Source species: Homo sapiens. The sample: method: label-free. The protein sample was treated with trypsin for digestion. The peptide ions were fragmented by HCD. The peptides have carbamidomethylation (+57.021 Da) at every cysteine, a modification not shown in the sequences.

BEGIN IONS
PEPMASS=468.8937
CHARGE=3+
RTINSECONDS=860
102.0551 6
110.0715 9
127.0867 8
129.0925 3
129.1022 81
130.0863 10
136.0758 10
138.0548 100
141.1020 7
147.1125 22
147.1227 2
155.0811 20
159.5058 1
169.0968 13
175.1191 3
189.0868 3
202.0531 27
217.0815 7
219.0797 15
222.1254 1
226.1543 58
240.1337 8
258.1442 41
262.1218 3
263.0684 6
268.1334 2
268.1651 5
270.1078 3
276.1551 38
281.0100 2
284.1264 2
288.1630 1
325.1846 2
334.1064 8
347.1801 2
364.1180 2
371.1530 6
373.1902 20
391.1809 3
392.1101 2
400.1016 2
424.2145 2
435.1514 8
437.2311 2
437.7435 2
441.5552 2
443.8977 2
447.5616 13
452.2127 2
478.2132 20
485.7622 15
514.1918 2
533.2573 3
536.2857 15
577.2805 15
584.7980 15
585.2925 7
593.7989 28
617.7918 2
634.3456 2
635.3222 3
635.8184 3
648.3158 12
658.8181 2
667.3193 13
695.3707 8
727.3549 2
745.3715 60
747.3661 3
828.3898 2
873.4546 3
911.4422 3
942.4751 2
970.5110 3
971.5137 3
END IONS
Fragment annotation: 102.0551 [imm. E]; 129.1022 [y1-H2O]; 130.0863 [y1-NH3]; 141.1020 [int. PA-CO]; 147.1125 [y1]; 155.0811 [b2-CH4SO]; 169.0968 [int. PA]; 189.0868 [int. DT-CO]; 217.0815 [int. DT]; 219.0797 [b2]; 226.1543 [int. PK]; 258.1442 [y2-H2O]; 263.0684 [int. M(+15.99)D]; 268.1651 [int. PAV]; 270.1078 [b3-CH4SO]; 276.1551 [y2]; 334.1064 [b3]; 364.1180 [int. M(+15.99)DT]; 371.1530 [b4-CH4SO]; 373.1902 [y7++]; 391.1809 [y3]; 435.1514 [b4]; 437.2311 [y8++]; 447.5616 [parent-CH4SO+++]; 478.2132 [y4]; 485.7622 [y9++]; 514.1918 [b5-H2O]; 536.2857 [y10++]; 577.2805 [y5]; 584.7980 [y11-H2O++]; 585.2925 [y11-NH3++]; 593.7989 [y11++]; 635.3222 [y12-CH4SO++]; 635.8184 [y12-CH4SO++ 13C]; 648.3158 [y6]; 667.3193 [y12++]; 727.3549 [y7-H2O]; 745.3715 [y7]; 828.3898 [b8]; 873.4546 [y8]; 970.5110 [y9]; 971.5137 [y9 13C]
Peptide matches:
1) AM(+15.99)DTPKPAVSDEK: very high
Molecular formula: C58H97N15O23S; Theoretical neutral mass: 1403.6602 Da; Precursor error: -0.7 ppm; Matched intensity: 73%; From protein: Proliferation marker protein Ki-67 (MKI67, P46013); Protein's organism: Homo sapiens; Stretches of unproven order: none